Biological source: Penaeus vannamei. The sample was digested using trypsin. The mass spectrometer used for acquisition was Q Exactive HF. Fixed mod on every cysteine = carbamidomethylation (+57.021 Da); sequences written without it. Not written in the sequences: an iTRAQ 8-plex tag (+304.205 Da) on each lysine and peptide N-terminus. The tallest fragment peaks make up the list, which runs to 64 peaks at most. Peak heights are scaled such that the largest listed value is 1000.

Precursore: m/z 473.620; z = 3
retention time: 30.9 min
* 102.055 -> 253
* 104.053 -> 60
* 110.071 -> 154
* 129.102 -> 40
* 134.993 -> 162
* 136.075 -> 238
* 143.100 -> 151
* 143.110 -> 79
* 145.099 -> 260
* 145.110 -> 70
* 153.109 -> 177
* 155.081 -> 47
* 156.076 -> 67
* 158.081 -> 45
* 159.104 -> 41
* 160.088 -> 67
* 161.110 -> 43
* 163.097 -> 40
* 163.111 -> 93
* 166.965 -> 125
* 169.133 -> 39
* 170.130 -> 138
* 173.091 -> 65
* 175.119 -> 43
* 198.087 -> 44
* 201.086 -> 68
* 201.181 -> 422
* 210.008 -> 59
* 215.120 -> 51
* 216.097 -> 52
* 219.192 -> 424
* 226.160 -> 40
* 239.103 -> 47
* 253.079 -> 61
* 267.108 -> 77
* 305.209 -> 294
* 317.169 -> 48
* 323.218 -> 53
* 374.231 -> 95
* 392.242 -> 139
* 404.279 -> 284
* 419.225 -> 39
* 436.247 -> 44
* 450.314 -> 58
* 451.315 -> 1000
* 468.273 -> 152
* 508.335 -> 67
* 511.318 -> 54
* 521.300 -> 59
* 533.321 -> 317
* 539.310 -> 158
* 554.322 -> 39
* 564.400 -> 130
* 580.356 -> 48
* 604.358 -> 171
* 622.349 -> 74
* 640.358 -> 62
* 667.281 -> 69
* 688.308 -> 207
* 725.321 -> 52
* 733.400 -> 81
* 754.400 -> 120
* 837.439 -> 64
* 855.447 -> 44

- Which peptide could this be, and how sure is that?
  SFTNTIK
Est. probability: 99%

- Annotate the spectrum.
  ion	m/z
y1	451.32
y1(2+)	226.16
y2	564.40
b1	392.24
b2	539.31
b3	640.36
b4	754.40
b5	855.45
b2-H2O	521.30
b3-H2O	622.35
b5-H2O	837.44
a2	511.32
whole tag	305.21

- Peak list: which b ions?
  b1, b2, b3, b4 and b5.

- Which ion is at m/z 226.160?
  m/z 226.160 corresponds to y1(2+), i.e. the last residue (K), charge 2+.